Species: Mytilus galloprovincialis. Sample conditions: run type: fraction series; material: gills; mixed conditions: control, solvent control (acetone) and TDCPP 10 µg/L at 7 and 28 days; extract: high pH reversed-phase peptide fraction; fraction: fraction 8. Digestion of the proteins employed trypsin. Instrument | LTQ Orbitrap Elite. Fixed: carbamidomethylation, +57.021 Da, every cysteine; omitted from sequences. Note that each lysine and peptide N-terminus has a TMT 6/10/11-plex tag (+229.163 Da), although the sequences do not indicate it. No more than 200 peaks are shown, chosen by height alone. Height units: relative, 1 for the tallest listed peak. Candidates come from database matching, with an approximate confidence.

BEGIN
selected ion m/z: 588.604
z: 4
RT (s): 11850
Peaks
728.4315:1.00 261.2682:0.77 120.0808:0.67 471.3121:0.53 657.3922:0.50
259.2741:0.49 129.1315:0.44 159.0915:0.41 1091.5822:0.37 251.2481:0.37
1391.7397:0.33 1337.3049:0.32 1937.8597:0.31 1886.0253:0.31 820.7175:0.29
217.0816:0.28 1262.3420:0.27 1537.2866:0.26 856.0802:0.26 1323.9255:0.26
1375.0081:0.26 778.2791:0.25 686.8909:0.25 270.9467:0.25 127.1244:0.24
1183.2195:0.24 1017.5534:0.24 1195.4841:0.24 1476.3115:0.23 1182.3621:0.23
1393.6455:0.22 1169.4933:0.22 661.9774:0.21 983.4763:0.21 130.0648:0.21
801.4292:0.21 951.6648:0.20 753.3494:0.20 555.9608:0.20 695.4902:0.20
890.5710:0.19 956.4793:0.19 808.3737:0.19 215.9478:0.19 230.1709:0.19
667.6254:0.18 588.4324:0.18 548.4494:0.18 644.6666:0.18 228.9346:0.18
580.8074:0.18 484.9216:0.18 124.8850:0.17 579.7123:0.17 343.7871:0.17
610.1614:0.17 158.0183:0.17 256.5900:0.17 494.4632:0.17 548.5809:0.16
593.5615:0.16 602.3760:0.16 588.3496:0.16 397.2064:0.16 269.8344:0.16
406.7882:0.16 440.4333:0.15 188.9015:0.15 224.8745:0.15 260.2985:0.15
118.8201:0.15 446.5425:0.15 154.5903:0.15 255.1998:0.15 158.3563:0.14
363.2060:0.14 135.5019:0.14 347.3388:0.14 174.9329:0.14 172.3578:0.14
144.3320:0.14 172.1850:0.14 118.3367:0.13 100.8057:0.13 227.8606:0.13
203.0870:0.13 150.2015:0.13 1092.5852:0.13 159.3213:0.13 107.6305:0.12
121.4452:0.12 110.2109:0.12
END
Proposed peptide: AGLWAFSEITEAIKK (high)
Modified residues: only the fixed ones | Calculated monoisotopic mass: 2350.3869 Da | Explained intensity: 21% | Measured neutral mass: 2350.387 Da
Peak annotations: 471.3121 = b3, 657.3922 = b4, 728.4315 = b5, 1091.5822 = b8, 120.0808 = immonium F, 159.0915 = immonium W, 230.1709 = cleaved tag, 127.1244 = reporter ion, 129.1315 = reporter ion, 1092.5852 = b8 iso1